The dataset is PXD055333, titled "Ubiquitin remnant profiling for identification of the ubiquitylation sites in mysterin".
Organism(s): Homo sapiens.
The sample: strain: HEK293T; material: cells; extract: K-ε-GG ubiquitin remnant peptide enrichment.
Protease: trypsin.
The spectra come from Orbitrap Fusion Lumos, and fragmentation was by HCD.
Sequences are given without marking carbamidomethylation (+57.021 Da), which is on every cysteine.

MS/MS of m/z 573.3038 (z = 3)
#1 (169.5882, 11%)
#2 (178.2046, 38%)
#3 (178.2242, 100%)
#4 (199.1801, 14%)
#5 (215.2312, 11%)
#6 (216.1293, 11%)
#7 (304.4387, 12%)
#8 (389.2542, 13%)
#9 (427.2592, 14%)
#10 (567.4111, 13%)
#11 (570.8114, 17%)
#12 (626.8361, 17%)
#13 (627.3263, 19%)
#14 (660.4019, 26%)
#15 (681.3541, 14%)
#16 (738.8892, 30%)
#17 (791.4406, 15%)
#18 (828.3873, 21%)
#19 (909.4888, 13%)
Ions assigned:
660.4019	y5
681.3541	b8
791.4406	y6
828.3873	b9
Assignment: LPAAGVGDM[Oxidation]VMATVK[GG]K
Chance of being right: 0.85
Runners-up: none close
Modifications: oxidation on M9 and a diglycine remnant of ubiquitin on K15 | Calculated monoisotopic mass: 1716.8903 Da | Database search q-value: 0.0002 | Source protein: Large ribosomal subunit protein uL14 (RPL23, P62829) | Protein's organism: Homo sapiens | Precursor neutral mass: 1716.890 Da